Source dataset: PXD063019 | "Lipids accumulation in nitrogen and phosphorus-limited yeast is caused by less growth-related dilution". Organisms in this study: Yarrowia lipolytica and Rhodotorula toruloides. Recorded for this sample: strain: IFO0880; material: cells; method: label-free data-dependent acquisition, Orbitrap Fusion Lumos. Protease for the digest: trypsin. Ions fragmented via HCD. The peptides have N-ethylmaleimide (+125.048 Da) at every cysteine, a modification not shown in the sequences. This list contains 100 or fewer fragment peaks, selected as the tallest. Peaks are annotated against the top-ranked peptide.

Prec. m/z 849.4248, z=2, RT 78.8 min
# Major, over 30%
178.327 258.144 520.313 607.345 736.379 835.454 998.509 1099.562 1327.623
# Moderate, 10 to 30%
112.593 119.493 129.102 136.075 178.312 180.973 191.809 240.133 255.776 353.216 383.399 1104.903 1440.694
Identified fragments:
520.313	y4
607.345	y5 +S
736.379	y6 +E
835.454	y7 +V
998.509	y8 +Y
1099.562	y9 +T
1327.623	y10 +C
1440.694	y11 +L
258.144	b3 +GVT
240.133	b3-H2O
353.216	b4-H2O
129.102	a2
136.075	immonium Y
Peptide: GVTLCTYVESPLYK
Conf.: firm, 99%
PTMs: only the fixed ones | Elemental formula: C78H120N16O24S | Monoisotopic mass: 1696.8382 Da | Intensity explained: 75% | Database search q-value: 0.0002